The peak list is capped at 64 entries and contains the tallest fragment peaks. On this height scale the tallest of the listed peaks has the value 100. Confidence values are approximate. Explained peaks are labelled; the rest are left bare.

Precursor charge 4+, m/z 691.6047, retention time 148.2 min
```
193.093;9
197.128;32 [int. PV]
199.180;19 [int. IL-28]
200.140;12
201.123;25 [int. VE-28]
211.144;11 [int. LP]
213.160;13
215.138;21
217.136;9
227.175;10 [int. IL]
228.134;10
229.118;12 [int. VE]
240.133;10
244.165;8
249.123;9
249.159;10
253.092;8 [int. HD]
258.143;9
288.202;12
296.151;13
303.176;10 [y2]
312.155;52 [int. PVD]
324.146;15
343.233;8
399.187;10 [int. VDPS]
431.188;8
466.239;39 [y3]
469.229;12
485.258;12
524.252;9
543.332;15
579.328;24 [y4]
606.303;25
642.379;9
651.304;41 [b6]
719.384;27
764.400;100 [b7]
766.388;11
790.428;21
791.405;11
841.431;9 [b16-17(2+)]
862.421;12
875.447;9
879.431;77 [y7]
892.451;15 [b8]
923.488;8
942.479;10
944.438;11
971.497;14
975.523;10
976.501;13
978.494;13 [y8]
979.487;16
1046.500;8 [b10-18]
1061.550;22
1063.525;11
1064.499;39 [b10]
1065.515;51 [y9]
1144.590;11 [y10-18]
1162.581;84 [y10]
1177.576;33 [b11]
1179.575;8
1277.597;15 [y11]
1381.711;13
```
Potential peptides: {"LGHDVELQDGILPVDPSVDGQLYQR": "almost certain, 99%"}
Calculated monoisotopic mass: 2762.3875 Da; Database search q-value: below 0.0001; Measured neutral mass: 2762.390 Da; Stretches of unproven order: L1-E6, D9-G10, L12-V14, D19-Q21, Q24-R25

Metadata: Taxon: Schistosoma mansoni. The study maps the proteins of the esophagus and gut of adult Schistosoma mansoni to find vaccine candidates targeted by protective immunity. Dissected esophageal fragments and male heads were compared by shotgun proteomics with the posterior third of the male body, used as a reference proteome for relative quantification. Sample details: material: male posterior third (back end); time: adult, 45 days after mouse infection; sex: male. Proteolytic enzyme: trypsin.